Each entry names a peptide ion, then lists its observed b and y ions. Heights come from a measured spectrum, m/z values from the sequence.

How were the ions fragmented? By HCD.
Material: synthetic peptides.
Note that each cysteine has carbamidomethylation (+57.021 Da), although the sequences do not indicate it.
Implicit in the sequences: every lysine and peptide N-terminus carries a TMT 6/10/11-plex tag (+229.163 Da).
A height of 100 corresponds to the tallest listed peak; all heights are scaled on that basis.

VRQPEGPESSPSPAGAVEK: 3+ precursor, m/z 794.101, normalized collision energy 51
243.174 (26) [b2++]
307.203 (11) [b3++]
329.239 (56) [b1+]
355.729 (3) [b4++]
376.276 (100) [y1+]
420.250 (23) [b5++]
448.761 (21) [b6++]
485.340 (77) [b2+]
497.288 (19) [b7++]
505.318 (91) [y2+]
561.809 (33) [b8++]
604.387 (38) [y3+]
605.325 (5) [b9++]
613.398 (14) [b3+]
648.841 (3) [b10++]
675.424 (13) [y4+]
732.445 (36) [y5+]
803.482 (26) [y6+]
839.494 (23) [b5+]
896.515 (15) [b6+]
900.535 (9) [y7+]
938.492 (8) [b17++]
993.568 (2) [b7+]
1026.532 (2) [y18++]
1122.610 (8) [b8+]
1209.642 (2) [b9+]
1296.675 (2) [b10+]

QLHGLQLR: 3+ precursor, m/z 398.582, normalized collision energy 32
175.119 (17) [y1+]
288.203 (6) [y2+]
304.690 (25) [b3++]
333.200 (28) [b4++]
358.229 (75) [b1+]
362.217 (15) [y6++]
389.742 (7) [b5++]
416.262 (19) [y3+]
418.759 (2) [y7++]
453.772 (6) [b6++]
471.313 (74) [b2+]
529.346 (16) [y4+]
586.367 (100) [y5+]
608.372 (3) [b3+]
665.393 (3) [b4+]
723.426 (8) [y6+]
778.477 (1) [b5+]
836.510 (1) [y7+]

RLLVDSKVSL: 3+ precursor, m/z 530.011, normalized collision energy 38
132.102 (7) [y1+]
193.639 (5) [b1++]
219.134 (20) [y2+]
250.181 (2) [b2++]
306.723 (7) [b3++]
356.258 (6) [b4++]
386.271 (4) [b1+]
413.771 (100) [b5++]
612.439 (3) [b3+]
635.916 (28) [b7++]
675.460 (5) [y4+]
685.450 (16) [b8++]
728.966 (3) [b9++]
762.492 (32) [y5+]
826.535 (11) [b5+]
877.519 (10) [y6+]
913.567 (3) [b6+]
976.588 (3) [y7+]
1089.672 (2) [y8+]

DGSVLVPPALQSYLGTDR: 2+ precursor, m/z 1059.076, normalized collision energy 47
175.119 (27) [y1+]
290.146 (3) [y2+]
345.197 (23) [b1+]
391.194 (1) [y3+]
402.219 (20) [b2+]
448.215 (5) [y4+]
489.251 (100) [b3+]
588.319 (64) [b4+]
701.403 (29) [b5+]
724.362 (3) [y6+]
800.472 (6) [b6+]
811.394 (3) [y7+]
939.453 (1) [y8+]
1123.574 (1) [y10+]
1220.627 (1) [y11+]
1317.680 (3) [y12+]

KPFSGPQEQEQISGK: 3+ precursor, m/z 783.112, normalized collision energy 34
260.668 (3) [y3++]
294.218 (13) [b1++]
342.744 (1) [b2++]
376.276 (12) [y1+]
416.278 (7) [b3++]
433.297 (38) [y2+]
459.794 (12) [b4++]
488.305 (24) [b5++]
520.329 (100) [y3+]
536.831 (6) [b6++]
587.428 (34) [b1+]
600.861 (33) [b7++]
633.413 (34) [y4+]
665.382 (38) [b8++]
686.867 (2) [y10++]
729.411 (27) [b9++]
761.472 (16) [y5+]
793.933 (26) [b10++]
831.549 (3) [b3+]
857.962 (21) [b11++]
880.954 (2) [y14++]
890.514 (11) [y6+]
914.504 (5) [b12++]
918.581 (3) [b4+]
958.020 (2) [b13++]
975.603 (5) [b5+]
1018.573 (4) [y7+]
1147.616 (2) [y8+]
1200.714 (1) [b7+]
1329.757 (1) [b8+]